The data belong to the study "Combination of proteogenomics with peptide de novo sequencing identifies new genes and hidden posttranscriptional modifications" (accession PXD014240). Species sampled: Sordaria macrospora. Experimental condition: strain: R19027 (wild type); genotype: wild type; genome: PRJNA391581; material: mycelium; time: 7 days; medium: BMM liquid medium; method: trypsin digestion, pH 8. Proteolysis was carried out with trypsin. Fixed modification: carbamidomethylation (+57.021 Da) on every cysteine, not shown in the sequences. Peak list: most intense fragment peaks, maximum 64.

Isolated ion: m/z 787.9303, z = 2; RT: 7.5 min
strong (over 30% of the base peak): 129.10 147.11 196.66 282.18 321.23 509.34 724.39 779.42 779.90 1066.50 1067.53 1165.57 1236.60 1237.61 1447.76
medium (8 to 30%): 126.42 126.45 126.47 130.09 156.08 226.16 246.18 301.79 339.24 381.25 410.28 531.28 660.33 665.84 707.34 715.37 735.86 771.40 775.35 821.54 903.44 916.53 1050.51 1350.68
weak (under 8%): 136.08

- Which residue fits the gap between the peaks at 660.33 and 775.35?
  Gap: 115.02 | Match: aspartate (D) | Residue mass: 115.03

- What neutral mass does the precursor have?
  Mass (neutral) 1573.846 Da, computed as (m/z − 1.00728) × 2.

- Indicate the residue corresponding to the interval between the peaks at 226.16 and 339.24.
  That is a gap of 113.08, so it matches leucine or isoleucine (L/I) (residue mass 113.08).

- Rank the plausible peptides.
  KPIAVYKDENGNVK (99%)

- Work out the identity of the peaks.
  y1-H2O 129.10
y1-NH3 130.09
immonium Y 136.08
y1 147.11
b2 226.16
y2 246.18
internal PIA 282.18
b3-H2O 321.23
b3 339.24
internal PIAV 381.25
b4 410.28
b5 509.34
y5 531.28
y6 660.33
y13-NH3^2+ 715.37
y7 775.35
precursor-NH3^2+ 779.42
y8 903.44
y9 1066.50
y10 1165.57
y11 1236.60
y11 isotope 1237.61

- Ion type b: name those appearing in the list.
  b2, b3, b4 and b5.

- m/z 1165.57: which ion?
  The ion y10 accounts for m/z 1165.57: the last 10 residues (VYKDENGNVK), charge 1+.